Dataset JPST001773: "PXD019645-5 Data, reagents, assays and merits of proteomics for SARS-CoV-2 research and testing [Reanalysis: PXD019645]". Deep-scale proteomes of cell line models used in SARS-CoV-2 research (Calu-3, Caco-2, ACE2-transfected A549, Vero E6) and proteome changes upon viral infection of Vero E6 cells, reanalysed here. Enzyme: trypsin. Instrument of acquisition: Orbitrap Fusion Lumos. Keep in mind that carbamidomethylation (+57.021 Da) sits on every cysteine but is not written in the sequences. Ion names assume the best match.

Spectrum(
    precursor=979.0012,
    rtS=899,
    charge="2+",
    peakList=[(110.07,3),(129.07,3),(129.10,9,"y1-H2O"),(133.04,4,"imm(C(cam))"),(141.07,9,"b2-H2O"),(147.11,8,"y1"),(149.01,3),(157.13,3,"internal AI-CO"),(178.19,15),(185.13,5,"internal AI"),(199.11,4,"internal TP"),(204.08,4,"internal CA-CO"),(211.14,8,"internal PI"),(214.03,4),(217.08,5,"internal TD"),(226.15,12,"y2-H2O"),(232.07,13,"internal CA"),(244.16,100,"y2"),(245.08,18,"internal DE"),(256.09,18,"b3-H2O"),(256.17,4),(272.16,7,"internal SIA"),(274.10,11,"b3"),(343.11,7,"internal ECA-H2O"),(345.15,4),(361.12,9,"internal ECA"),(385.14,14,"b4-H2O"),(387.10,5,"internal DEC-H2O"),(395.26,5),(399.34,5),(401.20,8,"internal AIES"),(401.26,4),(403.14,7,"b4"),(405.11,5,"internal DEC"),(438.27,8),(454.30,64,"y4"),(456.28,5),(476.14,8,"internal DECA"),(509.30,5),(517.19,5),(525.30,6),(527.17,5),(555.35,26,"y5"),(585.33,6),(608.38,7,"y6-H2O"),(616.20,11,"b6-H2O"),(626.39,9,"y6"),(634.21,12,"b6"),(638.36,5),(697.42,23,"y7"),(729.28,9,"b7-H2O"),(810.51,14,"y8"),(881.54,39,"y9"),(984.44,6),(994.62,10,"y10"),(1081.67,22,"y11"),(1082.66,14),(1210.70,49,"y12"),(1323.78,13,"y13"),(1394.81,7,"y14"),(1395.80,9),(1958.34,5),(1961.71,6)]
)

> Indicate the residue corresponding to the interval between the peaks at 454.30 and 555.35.
The gap comes to 101.05. The residue that fits is threonine (T), residue mass 101.05.

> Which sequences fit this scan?
  GTDECAIESIALAATPIPK | secure, 99%

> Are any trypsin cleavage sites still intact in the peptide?
There are none.

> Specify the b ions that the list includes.
b3, b4 and b6.

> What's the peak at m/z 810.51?
It is y8 at m/z 810.51: the last 8 residues (LAATPIPK), charge 1+.

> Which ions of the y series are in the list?
y1, y2, y4, y5, y6, y7, y8, y9, y10, y11, y12, y13 and y14.